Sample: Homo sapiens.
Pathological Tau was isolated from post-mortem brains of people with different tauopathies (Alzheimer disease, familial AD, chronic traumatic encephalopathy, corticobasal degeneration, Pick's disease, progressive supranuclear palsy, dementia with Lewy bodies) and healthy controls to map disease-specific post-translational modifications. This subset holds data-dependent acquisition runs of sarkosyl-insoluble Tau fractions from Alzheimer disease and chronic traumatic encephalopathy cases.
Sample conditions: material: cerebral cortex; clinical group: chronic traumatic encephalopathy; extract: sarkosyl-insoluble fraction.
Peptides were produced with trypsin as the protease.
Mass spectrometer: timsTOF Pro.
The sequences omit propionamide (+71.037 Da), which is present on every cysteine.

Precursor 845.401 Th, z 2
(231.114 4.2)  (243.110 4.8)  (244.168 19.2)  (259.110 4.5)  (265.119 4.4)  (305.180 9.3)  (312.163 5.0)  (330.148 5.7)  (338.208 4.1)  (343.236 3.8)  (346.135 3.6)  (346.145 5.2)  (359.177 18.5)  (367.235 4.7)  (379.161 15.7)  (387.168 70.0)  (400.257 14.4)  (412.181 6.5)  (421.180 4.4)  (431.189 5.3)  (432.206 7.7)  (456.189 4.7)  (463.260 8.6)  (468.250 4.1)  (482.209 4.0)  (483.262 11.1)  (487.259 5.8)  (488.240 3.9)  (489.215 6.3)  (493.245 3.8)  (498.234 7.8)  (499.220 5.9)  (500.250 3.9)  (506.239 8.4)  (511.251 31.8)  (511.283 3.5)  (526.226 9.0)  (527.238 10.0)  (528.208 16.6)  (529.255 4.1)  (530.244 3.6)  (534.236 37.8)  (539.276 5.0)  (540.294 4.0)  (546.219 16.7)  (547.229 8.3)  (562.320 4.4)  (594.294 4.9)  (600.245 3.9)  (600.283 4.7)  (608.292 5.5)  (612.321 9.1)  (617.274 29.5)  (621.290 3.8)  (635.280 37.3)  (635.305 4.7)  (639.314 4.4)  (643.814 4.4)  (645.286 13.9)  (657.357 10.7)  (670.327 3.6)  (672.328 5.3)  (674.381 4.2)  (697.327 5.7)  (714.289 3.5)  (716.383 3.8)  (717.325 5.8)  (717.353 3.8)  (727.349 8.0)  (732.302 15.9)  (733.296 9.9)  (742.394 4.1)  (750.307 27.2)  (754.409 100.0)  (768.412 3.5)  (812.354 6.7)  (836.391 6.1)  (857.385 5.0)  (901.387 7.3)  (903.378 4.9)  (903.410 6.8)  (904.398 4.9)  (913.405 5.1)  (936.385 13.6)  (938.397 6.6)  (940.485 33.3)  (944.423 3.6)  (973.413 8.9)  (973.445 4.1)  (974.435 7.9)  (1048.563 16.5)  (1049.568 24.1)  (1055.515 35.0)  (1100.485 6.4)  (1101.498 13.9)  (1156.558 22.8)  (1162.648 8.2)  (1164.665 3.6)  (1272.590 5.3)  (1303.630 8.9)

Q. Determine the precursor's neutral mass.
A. The neutral mass is 1688.787 Da, from (m/z − 1.00728) × 2.

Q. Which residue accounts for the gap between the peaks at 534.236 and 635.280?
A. The difference is 101.044, which corresponds to threonine (T), residue mass 101.048.

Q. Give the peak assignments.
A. 244.17 y2 +PK | 343.24 y3 +V | 400.26 y4 +G | 657.36 y6 +EQ | 754.41 y7 +P | 940.49 y8 +W | 1055.52 y9 +D | 1156.56 y10 +T | 1303.63 y11 +F | 259.11 b2 +(-17.03)-QF | 387.17 b3 +Q | 534.24 b4 +F | 635.28 b5 +T | 750.31 b6 +D | 936.39 b7 +W | 511.28 y5-NH3 | 643.81 y11-NH3²⁺ | 617.27 b5-H2O | 732.30 b6-H2O | 733.30 b6-NH3 | 231.11 a2 | 359.18 a3 | 506.24 a4 | 836.39 p-H2O²⁺ | 412.18 int(PEQG) | 511.25 int(PEQGV) | 528.21 int(DWPE)

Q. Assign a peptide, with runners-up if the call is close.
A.
* (-17.03)-QFQFTDWPEQGVPK [confident, 99%]
Probable co-eluting peptide: TYNFLPEFLVSTQK/2 at m/z 843.94, with 265.12 b2 | 379.16 b3 | 526.23 b4 | 562.32 y5 | 639.31 b5 | 1048.56 y9